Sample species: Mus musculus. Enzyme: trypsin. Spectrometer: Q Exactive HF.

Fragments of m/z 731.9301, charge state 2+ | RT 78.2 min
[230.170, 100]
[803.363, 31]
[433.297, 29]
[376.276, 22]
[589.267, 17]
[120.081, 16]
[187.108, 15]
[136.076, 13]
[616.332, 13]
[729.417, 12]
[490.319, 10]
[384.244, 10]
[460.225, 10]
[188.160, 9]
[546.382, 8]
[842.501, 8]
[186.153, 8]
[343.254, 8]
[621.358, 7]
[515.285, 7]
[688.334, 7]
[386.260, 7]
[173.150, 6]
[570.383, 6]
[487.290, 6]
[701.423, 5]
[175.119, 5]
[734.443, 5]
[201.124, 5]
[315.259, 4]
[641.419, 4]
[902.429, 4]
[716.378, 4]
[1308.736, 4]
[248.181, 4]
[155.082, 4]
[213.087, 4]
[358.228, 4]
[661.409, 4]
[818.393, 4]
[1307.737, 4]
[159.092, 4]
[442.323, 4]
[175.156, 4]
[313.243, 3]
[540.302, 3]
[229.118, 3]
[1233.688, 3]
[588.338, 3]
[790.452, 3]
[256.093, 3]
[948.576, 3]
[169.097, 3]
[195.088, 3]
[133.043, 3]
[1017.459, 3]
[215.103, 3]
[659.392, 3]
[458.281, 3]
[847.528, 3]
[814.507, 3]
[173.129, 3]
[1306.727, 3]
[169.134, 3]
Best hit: [TMT6plex]-PGMTLLMNK[TMT6plex]
How sure: 99%
Modifications: a TMT 6/10/11-plex tag on the N-terminus and a TMT 6/10/11-plex tag on K9; Precursor mass error: +0.2 ppm; Intensity explained: 42%; Precursor neutral mass: 1461.846 Da
Peak assignments:
* 376.276 = y1
* 490.319 = y2
* 621.358 = y3
* 734.443 = y4
* 847.528 = y5
* 948.576 = y6
* 384.244 = b2
* 515.285 = b3
* 616.332 = b4
* 729.417 = b5
* 842.501 = b6
* 487.290 = a3
* 588.338 = a4
* 701.423 = a5
* 814.507 = a6
* 230.170 = whole tag